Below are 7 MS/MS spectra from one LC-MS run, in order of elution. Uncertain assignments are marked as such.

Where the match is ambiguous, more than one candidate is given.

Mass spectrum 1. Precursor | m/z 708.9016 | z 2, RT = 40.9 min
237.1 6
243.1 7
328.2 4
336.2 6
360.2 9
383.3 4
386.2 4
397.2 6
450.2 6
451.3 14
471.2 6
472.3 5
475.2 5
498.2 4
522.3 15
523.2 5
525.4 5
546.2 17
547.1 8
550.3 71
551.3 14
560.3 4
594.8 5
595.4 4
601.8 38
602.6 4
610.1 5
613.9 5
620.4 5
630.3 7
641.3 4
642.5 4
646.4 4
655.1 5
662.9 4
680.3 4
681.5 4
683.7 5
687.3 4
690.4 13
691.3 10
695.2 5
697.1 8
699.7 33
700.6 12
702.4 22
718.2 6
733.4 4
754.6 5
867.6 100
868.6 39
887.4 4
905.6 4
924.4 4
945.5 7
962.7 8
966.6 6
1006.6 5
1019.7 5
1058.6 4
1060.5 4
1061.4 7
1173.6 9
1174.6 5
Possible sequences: {"VDVHVPAGAPVSLR": 0.90}
Modified residues: none; Error: +0.1 ppm; Measured neutral mass: 1415.789 Da
Identified fragments: 451.3 [b4+] | 522.3 [a5+] | 550.3 [b5+] | 551.3 [b5+ M+1] | 601.8 [y12++] | 642.5 [y6+] | 681.5 [y7-H2O+] | 690.4 [a7+] | 867.6 [y9+] | 868.6 [y9+ M+1] | 966.6 [y10+]

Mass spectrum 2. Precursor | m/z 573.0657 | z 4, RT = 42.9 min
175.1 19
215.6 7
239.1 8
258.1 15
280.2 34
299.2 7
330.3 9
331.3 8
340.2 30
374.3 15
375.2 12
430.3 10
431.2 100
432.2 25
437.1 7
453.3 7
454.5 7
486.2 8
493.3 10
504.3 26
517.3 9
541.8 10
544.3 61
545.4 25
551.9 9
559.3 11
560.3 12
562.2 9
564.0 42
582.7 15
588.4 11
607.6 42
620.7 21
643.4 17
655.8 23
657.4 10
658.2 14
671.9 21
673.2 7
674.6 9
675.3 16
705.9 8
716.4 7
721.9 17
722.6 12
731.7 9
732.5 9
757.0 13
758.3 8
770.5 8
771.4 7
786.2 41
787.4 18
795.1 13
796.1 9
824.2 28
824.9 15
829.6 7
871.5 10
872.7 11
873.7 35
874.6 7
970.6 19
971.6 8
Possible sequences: {"AVASHAGKETDPAILGQVLGQAR": 0.90}
Modified residues: none; Error: +4.4 ppm; Measured neutral mass: 2288.234 Da
Identified fragments: 175.1 [y1+] | 374.3 [y3+] | 431.2 [y4+] | 432.2 [y4+ M+1] | 544.3 [y5+] | 545.4 [y5+ M+1] | 582.7 [b12++ or b18+++] | 643.4 [y6+] | 675.3 [b14++] | 731.7 [b15++] | 824.2 [b17++] | 873.7 [b18++]

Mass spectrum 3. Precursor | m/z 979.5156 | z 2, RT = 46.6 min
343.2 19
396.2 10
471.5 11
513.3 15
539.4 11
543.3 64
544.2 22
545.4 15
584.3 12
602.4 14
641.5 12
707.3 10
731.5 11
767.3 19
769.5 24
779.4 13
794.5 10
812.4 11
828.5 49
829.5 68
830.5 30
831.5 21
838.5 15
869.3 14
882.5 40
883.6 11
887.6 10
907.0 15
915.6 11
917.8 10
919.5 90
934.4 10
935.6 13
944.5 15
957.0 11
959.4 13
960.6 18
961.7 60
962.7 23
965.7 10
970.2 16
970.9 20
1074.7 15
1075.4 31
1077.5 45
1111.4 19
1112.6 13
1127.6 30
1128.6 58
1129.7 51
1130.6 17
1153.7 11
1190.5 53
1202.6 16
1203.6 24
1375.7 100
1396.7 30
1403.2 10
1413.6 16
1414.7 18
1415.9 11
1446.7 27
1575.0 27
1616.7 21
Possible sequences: {"HFGDLHVLQDVNLSVHK": 0.40, "anything else": 0.60}
Measured neutral mass: 1957.017 Da
Identified fragments: 707.3 [b6+] | 919.5 [b8+] | 1375.7 [b12+] | 1616.7 [y14+]

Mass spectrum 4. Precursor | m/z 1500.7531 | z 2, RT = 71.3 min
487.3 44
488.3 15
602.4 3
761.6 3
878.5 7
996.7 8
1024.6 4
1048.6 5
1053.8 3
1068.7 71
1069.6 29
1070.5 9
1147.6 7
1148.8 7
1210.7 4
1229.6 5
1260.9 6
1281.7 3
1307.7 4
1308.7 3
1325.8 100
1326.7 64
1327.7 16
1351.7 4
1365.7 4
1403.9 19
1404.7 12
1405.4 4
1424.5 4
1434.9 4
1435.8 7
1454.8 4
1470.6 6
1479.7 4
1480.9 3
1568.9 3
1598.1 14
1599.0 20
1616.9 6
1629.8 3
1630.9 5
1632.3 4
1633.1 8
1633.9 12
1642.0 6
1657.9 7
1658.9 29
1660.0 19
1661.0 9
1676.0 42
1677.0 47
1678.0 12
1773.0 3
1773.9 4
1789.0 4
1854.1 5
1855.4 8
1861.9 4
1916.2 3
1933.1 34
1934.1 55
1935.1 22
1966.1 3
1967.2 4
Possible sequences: {"SGRPAALTAQDAADQLGTEVAVYLDGGPTR": 0.90}
Modified residues: none; Error: -1.1 ppm; Measured neutral mass: 2999.492 Da
Identified fragments: 487.3 [y5+] | 488.3 [y5+ M+1] | 602.4 [y6+] | 878.5 [y8+] | 1024.6 [y20++] | 1048.6 [y10+] | 1068.7 [b11+] | 1069.6 [b11+ M+1] | 1147.6 [y11+] | 1210.7 [b13+] | 1307.7 [b14-H2O+] | 1325.8 [b14+] | 1326.7 [b14+ M+1] | 1434.9 [y14+] | 1435.8 [b15-H2O+] | 1657.9 [y16-H2O+] | 1658.9 [y16-NH3+] | 1660.0 [y16-NH3+ M+1] | 1676.0 [y16+] | 1677.0 [y16+ M+1] | 1773.0 [y17-H2O+] | 1854.1 [b19+] | 1861.9 [y18+] | 1933.1 [y19+]

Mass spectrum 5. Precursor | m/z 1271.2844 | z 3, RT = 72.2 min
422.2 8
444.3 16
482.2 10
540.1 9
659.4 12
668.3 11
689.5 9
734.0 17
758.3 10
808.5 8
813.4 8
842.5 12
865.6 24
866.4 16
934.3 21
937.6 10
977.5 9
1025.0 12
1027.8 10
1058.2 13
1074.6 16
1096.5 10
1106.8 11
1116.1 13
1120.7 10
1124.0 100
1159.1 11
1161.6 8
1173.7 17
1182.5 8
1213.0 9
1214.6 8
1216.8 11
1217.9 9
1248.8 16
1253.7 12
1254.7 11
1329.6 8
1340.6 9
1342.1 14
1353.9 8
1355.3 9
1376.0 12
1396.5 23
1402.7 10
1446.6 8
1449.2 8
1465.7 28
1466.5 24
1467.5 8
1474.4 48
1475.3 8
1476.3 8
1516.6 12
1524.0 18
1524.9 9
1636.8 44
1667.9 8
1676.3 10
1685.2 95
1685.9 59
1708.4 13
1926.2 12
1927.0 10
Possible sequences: {"SQDLPPQVGVMVEYTGEDTEAVHGVC[Carbamidomethyl]LQIAAMNPR": 0.90}
Modified residues: carbamidomethylation on C26; Error: +7.8 ppm; Measured neutral mass: 3810.831 Da
Identified fragments: 444.3 [b4+] | 659.4 [y6+] | 734.0 [y13++] | 865.6 [b8+] | 934.3 [y17++] | 1124.0 [b21++ or y31+++] | 1161.6 [y32+++] | 1173.7 [y10+ or b22++] | 1216.8 [y22++] | 1329.6 [y12+] | 1396.5 [y25++] | 1474.4 [y27++] | 1524.0 [y28++] | 1685.2 [y31++]

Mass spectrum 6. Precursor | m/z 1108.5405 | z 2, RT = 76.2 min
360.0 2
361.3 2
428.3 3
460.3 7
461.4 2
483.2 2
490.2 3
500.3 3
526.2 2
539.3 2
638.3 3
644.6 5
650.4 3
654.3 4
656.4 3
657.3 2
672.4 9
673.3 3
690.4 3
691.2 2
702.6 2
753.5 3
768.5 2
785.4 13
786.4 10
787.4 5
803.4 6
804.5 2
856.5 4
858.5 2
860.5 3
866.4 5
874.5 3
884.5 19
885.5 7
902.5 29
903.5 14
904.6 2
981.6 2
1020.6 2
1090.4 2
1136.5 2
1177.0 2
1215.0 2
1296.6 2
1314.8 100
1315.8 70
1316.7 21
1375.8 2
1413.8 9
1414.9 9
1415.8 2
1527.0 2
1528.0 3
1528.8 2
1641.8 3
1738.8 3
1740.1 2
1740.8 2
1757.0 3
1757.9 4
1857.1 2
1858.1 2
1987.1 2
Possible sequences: {"SIMDAGDLVPDELTDAIVADR": 0.90}
Modified residues: none; Error: -0.6 ppm; Measured neutral mass: 2215.066 Da
Identified fragments: 361.3 [y3+] | 460.3 [y4+] | 461.4 [y4+ M+1] | 490.2 [a5+] | 500.3 [b5-H2O+] | 644.6 [y6+] | 672.4 [b7-H2O+] | 673.3 [b7-H2O+ M+1] | 690.4 [b7+] | 785.4 [b8-H2O+] | 803.4 [b8+] | 804.5 [b8+ M+1] | 860.5 [y8+] | 874.5 [a9+] | 884.5 [b9-H2O+] | 902.5 [b9+] | 903.5 [b9+ M+1] | 981.6 [b10-H2O+] | 1314.8 [y12+] | 1315.8 [y12+ M+1] | 1413.8 [y13+] | 1414.9 [y13+ M+1] | 1527.0 [y14+] | 1528.0 [y14+ M+1] | 1641.8 [y15+] | 1738.8 [b17-H2O+] | 1757.0 [b17+] | 1757.9 [b17+ M+1]

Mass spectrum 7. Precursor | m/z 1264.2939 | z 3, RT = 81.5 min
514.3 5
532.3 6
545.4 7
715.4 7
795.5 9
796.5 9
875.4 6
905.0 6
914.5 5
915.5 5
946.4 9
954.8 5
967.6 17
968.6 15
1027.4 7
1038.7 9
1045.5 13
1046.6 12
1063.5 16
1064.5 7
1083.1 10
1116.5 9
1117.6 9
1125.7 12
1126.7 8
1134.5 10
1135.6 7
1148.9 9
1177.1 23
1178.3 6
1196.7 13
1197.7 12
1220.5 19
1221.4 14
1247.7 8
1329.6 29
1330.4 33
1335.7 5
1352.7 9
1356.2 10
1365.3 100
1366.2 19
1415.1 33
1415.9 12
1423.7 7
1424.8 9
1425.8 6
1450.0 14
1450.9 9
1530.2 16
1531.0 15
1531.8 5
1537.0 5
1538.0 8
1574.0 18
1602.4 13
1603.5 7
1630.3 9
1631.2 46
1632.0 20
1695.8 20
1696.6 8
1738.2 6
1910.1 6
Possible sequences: {"MASLEGGSC[Carbamidomethyl]AVAFASGMAAITATVLNLASAGDHIVSSPR": 0.90}
Modified residues: carbamidomethylation on C9; Error: +2.9 ppm; Measured neutral mass: 3789.860 Da
Identified fragments: 514.3 [b5-H2O+] | 532.3 [b5+] | 545.4 [y5+] | 715.4 [b8-H2O+] | 795.5 [y7+] | 875.4 [b9-H2O+] | 946.4 [b10-H2O+ or y19-H2O++] | 967.6 [y9+] | 1038.7 [y10+] | 1045.5 [b11-H2O+] | 1063.5 [b11+] | 1064.5 [b11+ M+1] | 1083.1 [y22++] | 1116.5 [b12-H2O+] | 1125.7 [y11+] | 1126.7 [y11+ M+1] | 1134.5 [b12+] | 1135.6 [b12+ M+1] | 1196.7 [y12+] | 1197.7 [y12+ M+1] | 1220.5 [y25++] | 1329.6 [y27++] | 1352.7 [b14+] | 1423.7 [y14+] | 1450.0 [y30++] | 1530.2 [y31++] | 1537.0 [y15+] | 1630.3 [y34++]

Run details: This one is from Cutibacterium granulosum DSM 20700. Proteolysis: trypsin. Instrument and fragmentation method: Orbitrap Fusion Lumos, CID. Low-resolution MS/MS; allow 0.5 m/z on fragment masses.